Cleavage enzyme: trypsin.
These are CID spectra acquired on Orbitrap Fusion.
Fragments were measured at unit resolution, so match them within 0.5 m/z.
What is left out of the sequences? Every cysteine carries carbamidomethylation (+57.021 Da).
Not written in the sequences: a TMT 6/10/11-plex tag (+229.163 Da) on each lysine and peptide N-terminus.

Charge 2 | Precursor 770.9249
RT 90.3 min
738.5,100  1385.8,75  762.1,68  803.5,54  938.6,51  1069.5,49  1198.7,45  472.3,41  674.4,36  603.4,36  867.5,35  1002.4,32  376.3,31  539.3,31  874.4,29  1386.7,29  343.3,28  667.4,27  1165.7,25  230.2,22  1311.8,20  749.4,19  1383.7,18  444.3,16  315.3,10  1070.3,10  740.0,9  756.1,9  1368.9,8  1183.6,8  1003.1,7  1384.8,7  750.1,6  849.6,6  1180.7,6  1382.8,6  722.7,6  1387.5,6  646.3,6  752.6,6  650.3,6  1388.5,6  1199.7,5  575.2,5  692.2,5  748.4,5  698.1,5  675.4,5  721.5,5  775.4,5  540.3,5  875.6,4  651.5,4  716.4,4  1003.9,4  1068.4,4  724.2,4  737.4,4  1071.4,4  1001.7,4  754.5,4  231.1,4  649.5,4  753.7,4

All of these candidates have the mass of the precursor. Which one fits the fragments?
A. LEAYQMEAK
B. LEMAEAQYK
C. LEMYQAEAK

Answer B: LEMAEAQYK.

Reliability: 99%
Fragment annotation:
- 376.3: y1
- 539.3: y2
- 667.4: y3
- 738.5: y4
- 867.5: y5
- 938.6: y6
- 1069.5: y7
- 1198.7: y8
- 343.3: b1
- 472.3: b2
- 603.4: b3
- 674.4: b4
- 803.5: b5
- 874.4: b6
- 1002.4: b7
- 1165.7: b8
- 649.5: y3-18
- 721.5: y4-17
- 849.6: y5-18
- 1180.7: y8-18
- 315.3: a1
- 444.3: a2
- 646.3: a4
- 775.4: a5
- 762.1: parent-18(2+)
- 540.3: y2 iso1
- 675.4: b4 iso1
- 875.6: b6 iso1
- 1199.7: y8 iso1